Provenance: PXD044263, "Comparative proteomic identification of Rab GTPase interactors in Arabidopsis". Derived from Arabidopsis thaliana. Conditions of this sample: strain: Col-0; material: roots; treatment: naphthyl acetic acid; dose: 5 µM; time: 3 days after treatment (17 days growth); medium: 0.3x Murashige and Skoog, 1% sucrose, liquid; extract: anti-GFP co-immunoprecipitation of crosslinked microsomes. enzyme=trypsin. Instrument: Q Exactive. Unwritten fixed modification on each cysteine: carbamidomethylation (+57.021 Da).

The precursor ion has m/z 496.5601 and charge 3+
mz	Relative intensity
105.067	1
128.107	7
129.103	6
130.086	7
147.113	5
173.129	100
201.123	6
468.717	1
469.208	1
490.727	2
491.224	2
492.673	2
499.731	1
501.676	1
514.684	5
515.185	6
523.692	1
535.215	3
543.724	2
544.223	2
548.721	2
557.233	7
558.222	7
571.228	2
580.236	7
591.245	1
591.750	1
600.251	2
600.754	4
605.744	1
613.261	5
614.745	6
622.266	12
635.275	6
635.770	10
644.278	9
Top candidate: SISSDQTTANANIK with a calcium ion in place of two protons (+37.947 Da) (unlocalised)
Chance of being right: 0.35
Could also be: none close
Peak assignments: y1-H2O at 129.10 | y1-NH3 at 130.09 | y1 at 147.11 | a2 at 173.13 | b2 at 201.12 | y11-H2O^2+ at 591.75 | y11^2+ at 600.75 | y12-H2O^2+ at 635.28 | y12-NH3^2+ at 635.77 | y12^2+ at 644.28